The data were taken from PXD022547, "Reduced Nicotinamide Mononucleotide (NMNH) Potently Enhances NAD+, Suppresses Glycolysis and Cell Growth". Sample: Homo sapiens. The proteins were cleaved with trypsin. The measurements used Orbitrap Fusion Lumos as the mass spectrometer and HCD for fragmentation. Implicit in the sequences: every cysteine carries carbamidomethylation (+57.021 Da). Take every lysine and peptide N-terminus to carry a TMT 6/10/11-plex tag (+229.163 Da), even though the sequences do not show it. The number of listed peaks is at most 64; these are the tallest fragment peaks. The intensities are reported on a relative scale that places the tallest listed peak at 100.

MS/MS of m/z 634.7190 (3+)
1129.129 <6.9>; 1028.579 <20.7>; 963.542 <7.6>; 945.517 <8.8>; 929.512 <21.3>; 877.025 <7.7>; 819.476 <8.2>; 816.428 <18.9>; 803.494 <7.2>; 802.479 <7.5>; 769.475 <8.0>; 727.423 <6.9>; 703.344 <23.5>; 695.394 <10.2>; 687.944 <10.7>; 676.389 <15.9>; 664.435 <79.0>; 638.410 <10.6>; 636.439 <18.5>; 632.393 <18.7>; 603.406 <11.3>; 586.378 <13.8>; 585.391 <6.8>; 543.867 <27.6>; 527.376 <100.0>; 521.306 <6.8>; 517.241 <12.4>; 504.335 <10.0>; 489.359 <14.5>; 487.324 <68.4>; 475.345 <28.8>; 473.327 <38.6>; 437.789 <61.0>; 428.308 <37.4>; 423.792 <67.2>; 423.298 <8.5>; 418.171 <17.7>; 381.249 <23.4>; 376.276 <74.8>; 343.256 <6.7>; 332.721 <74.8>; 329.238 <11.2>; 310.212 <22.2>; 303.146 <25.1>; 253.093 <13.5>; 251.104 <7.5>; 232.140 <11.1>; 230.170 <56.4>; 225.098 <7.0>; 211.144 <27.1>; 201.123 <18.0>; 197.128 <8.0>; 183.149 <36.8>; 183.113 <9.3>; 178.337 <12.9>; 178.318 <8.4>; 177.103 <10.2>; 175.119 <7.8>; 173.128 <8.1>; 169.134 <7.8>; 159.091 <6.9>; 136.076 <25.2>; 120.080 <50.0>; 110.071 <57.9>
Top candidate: VVVHPLVLLSVVDHF
Chance of being right: 99%
Other candidates: none found
PTMs: only the fixed ones
Elemental formula: C89[13C]4H149N20[15N]O21
Monoisotopic mass: 1901.1341 Da
Backbone bonds with an ion: 12 of 14
Protein match: 26S proteasome non-ATPase regulatory subunit 7 (PSMD7, P51665)
Taxon: Homo sapiens
Observed mass: 1901.135 Da
Specificity: one end was not made by the enzyme
Explained peaks:
527.376,b3
664.435,b4
332.721,b4++
487.324,b7++
437.789,b6++
110.071,H immonium
230.170,whole tag
120.080,F immonium
428.308,b2
183.149,internal-PL-CO
543.867,b8++
211.144,internal-PL
303.146,y2
703.344,y6
381.249,b5++
310.212,internal-PLV
929.512,y8
1028.579,y9
816.428,y7
636.439,a4
201.123,internal-LS
418.171,y3
253.093,internal-DH
517.241,y4
329.238,b1
183.113,internal-LS-H2O
423.298,internal-PLVL
173.128,internal-LS-CO
225.098,internal-DH-CO